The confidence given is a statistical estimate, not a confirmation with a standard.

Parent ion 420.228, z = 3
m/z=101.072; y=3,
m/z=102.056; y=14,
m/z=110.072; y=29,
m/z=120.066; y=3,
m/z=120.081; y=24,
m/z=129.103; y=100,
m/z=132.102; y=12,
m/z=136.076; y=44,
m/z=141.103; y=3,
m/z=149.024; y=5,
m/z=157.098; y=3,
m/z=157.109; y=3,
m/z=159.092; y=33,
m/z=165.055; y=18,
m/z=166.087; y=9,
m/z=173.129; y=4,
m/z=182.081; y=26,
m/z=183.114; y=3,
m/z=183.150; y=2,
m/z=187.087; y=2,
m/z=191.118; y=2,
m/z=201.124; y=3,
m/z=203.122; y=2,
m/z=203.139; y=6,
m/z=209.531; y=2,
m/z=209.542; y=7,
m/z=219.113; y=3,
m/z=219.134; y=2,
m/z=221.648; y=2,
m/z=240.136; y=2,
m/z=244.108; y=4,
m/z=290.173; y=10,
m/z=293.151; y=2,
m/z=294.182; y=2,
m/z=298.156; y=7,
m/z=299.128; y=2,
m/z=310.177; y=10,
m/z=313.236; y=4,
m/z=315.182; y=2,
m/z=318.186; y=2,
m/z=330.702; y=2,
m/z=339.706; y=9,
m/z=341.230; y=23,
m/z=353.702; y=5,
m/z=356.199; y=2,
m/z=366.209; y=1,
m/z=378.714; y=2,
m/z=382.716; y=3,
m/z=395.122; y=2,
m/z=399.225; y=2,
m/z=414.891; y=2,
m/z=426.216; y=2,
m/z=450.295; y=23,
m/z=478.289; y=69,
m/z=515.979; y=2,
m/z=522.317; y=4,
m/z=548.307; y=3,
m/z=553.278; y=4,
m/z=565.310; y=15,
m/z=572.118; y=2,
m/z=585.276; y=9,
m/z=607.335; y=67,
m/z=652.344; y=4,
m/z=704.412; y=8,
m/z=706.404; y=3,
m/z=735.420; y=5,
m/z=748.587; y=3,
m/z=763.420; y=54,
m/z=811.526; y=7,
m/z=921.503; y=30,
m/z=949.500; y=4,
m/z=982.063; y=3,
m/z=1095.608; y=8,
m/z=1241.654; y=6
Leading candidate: RLAHEVGWKY
Confidence: 99%
Mods: none | Formula: C59H87N17O14 | Share of listed intensity explained: 69% | Cleavages seen: 7 of 9 | From protein: Large ribosomal subunit protein uL13 (RPL13A, P40429) | Residues: 140-149 | Order not shown by the fragments: R1-A3
Interpreted peaks:
  102.056 imm. E
  110.072 imm. H
  129.103 VG-CO internal
  136.076 imm. Y
  157.098 VG internal
  159.092 imm. W
  182.081 y1
  244.108 GW internal
  293.151 y2-NH3
  310.177 y2
  313.236 a3
  315.182 WK internal
  341.230 b3
  353.702 b6++
  450.295 a4
  478.289 b4
  553.278 y4
  607.335 b5
  652.344 y5
  706.404 b6
  763.420 b7
  921.503 a8
  949.500 b8

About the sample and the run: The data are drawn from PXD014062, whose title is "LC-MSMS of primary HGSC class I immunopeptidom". The material is from Homo sapiens. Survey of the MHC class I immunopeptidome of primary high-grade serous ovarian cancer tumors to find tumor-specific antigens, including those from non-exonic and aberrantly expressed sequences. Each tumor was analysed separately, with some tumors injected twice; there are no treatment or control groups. Which protease was used? None; the peptides were measured undigested. The spectra were recorded on Q Exactive HF.